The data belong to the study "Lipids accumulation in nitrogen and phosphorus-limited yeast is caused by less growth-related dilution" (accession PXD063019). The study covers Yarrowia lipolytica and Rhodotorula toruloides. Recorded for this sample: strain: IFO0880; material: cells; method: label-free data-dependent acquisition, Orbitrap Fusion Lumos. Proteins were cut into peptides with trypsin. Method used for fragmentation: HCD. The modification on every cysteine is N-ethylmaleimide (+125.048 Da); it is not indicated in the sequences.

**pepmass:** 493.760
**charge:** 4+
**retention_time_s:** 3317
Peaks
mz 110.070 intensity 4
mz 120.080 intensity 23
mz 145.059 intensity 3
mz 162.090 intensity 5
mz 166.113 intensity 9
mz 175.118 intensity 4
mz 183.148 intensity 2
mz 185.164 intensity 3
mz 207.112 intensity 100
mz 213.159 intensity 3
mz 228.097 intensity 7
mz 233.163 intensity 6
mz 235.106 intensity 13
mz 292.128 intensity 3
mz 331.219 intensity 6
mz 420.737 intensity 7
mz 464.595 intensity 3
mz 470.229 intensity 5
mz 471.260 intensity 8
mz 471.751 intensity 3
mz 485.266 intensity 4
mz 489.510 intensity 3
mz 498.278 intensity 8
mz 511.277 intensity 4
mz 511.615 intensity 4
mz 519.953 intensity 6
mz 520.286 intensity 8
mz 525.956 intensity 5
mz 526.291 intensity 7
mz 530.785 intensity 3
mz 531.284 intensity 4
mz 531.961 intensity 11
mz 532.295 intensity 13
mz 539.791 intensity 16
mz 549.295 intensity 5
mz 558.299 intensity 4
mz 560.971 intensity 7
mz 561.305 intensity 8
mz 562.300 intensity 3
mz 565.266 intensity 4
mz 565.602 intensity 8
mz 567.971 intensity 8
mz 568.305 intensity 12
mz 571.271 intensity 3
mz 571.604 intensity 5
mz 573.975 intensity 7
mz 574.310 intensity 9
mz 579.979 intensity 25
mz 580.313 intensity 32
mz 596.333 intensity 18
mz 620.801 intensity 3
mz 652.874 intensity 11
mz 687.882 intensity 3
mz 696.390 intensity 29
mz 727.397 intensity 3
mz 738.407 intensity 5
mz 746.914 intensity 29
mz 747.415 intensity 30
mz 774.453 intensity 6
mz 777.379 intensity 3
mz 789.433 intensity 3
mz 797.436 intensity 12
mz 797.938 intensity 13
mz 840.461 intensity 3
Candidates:
1) SFGSTTSLLHTPSPLDRR [confident, 99%]
Monoisotopic mass: 1971.0174 Da | Intensity explained: 73% | Source protein: Uncharacterized protein (FGENESH: predicted gene_2.365, A0A0K3C9Z1) | Taxon: Rhodotorula toruloides | Measured neutral mass: 1971.011 Da | Order not fixed by the main ion series: S1-F2, P12-D16
Peak annotations:
| m/z | ion |
|---|---|
| 110.070 | immonium H |
| 120.080 | immonium F |
| 145.059 | int GS |
| 166.113 | y2^2 |
| 175.118 | y1 |
| 207.112 | a2 |
| 235.106 | b2 |
| 292.128 | b3 |
| 331.219 | y2 |
| 420.737 | y7^2 |
| 464.595 | y12^3 |
| 471.260 | y8^2 |
| 498.278 | y13^3 |
| 530.785 | y9-H2O^2 |
| 531.284 | y9-H2O^2 13C |
| 531.961 | y14^3 |
| 532.295 | y14^3 13C |
| 539.791 | y9^2 |
| 560.971 | y15^3 |
| 561.305 | y15^3 13C |
| 579.979 | y16^3 |
| 580.313 | y16^3 13C |
| 596.333 | y10^2 |
| 652.874 | y11^2 |
| 687.882 | y12-NH3^2 |
| 696.390 | y12^2 |
| 746.914 | y13^2 |
| 747.415 | y13^2 13C |
| 797.436 | y14^2 |
| 797.938 | y14^2 13C |
| 840.461 | y7 |